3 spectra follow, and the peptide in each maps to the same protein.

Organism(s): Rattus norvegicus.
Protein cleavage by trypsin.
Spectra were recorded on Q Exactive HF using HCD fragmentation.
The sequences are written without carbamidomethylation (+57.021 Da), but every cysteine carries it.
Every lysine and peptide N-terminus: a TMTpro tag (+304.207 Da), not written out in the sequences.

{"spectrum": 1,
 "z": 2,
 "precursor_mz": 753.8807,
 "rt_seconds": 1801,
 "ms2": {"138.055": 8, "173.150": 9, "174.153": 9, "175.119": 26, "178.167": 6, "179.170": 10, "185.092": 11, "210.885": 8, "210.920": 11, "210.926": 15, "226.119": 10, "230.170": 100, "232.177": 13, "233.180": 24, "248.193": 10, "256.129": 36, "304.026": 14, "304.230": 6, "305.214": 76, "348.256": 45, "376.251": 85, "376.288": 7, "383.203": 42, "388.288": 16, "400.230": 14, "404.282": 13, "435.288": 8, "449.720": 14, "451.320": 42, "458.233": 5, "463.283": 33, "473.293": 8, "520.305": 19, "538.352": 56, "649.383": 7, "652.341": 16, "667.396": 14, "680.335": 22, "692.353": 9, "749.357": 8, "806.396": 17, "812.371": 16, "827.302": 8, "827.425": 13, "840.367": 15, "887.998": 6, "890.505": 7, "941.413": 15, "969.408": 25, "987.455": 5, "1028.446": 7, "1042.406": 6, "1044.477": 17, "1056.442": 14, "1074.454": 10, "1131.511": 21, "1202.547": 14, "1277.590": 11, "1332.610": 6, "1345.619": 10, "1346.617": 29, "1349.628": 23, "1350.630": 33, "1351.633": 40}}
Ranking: {"ASGCCESK": "confident"}
Ions assigned: b_1 (376.251), whole tag (305.214), y_2 (538.352), a_1 (348.256), y_1 (451.320), b_2 (463.283), b_6 (969.408), b_4 (680.335), y_7 (1131.511), b_3 (520.305), y_6 (1044.477), a_5 (812.371), a_4 (652.341), b_5 (840.367), a_6 (941.413), y_3 (667.396), b_7 (1056.442), y_4 (827.425), a_2 (435.288), a_7 (1028.446), y_3-H2O (649.383), y_5 (987.455)

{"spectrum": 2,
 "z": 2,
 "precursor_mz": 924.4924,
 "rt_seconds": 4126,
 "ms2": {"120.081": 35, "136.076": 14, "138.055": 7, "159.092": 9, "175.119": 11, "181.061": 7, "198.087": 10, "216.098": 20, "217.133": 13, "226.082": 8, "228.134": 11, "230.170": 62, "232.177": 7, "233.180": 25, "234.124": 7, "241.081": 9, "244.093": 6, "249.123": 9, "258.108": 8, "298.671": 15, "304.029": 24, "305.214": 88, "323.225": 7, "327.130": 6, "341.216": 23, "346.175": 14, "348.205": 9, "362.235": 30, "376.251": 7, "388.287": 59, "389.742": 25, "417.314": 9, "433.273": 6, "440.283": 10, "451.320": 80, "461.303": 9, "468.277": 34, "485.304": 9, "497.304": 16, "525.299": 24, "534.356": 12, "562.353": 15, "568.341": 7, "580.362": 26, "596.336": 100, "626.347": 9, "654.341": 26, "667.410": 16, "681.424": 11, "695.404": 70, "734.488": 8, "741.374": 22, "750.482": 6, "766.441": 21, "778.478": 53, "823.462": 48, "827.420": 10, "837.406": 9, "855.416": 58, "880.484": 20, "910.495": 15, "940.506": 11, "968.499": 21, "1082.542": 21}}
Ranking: {"GYESNINWEK": "confident"}
Ions assigned: whole tag (305.214), y_1 (451.320), b_5 (855.416), b_1 (362.235), b_3 (654.341), y_2 (580.362), b_2 (525.299), b_4 (741.374), b_6 (968.499), y_3 (766.441), b_7 (1082.542), y_4 (880.484), a_2 (497.304), y_2-H2O (562.353), imm(Y) (136.076), a_6 (940.506), a_5 (827.420), a_3 (626.347), b_5-H2O (837.406), imm(W) (159.092)

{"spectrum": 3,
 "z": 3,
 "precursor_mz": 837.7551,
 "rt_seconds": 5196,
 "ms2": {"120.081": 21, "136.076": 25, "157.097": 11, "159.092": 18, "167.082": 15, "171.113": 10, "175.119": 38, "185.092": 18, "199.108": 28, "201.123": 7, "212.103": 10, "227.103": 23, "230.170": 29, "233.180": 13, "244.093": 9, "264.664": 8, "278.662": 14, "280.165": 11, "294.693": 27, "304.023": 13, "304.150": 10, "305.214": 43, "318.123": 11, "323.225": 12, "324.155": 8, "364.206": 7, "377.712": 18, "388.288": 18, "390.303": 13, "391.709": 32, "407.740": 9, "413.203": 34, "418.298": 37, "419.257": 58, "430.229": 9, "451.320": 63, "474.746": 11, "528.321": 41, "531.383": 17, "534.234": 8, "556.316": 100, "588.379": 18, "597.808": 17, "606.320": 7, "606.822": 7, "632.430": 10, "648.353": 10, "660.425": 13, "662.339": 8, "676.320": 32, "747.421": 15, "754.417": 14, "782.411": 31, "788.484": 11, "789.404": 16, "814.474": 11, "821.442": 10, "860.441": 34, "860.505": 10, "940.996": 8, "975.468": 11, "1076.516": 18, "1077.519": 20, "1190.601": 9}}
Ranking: {"NHPEPSLDQLTDALGGNLCR": "confident"}
Ions assigned: b_2 (556.316), b_1 (419.257), whole tag (305.214), a_2 (528.321), y_1 (175.119), y_8 (860.441), int. PSLD (413.203), b_4 2+ (391.709), y_6 (676.320), b_4 (782.411), y_10 M+1 (1077.519), y_10 (1076.516), b_8 2+ (597.808), y_7 (789.404), b_2 2+ (278.662), a_4 (754.417), y_9 (975.468), y_2-NH3 (318.123), b_6-H2O 2+ (474.746), int. PEP (324.155)

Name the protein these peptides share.
Aldehyde oxidase 1 (Aox1, Q9Z0U5).

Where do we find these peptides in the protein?
NHPEPSLDQLTDALGGNLCR (130-149), ASGCCESK (166-173), GYESNINWEK (1139-1148).

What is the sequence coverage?
That is 38 of 1333 residues, so 3%.